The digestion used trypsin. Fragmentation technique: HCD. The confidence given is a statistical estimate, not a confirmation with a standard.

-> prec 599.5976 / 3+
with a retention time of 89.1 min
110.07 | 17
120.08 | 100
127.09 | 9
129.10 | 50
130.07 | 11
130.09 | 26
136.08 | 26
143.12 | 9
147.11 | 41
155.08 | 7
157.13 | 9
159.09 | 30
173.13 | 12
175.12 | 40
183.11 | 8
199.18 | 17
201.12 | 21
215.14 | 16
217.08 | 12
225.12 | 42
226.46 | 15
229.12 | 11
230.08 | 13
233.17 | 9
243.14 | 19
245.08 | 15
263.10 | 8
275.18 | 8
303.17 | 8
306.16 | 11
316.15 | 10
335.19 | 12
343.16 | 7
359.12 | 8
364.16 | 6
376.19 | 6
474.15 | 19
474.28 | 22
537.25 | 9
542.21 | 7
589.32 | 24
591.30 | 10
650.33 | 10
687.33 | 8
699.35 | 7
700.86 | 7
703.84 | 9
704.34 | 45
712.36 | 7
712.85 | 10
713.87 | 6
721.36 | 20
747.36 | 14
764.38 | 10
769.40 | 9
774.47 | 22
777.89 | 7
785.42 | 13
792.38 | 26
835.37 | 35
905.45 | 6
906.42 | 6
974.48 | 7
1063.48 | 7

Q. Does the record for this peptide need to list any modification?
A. No, none to report.

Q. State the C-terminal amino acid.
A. Arginine, written R.

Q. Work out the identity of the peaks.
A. y1 at 175.12, y3 at 474.28, y4 at 589.32, y5 at 704.34, y6 at 835.37, y8 at 1063.48, b2 at 245.08, b3 at 359.12, b4 at 474.15, a2 at 217.08, internal-NDL at 343.16, internal-DLF at 376.19, imm(F) at 120.08, imm(W) at 159.09

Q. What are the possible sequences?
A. DENDLFDIMDDWLR (confidence 0.99)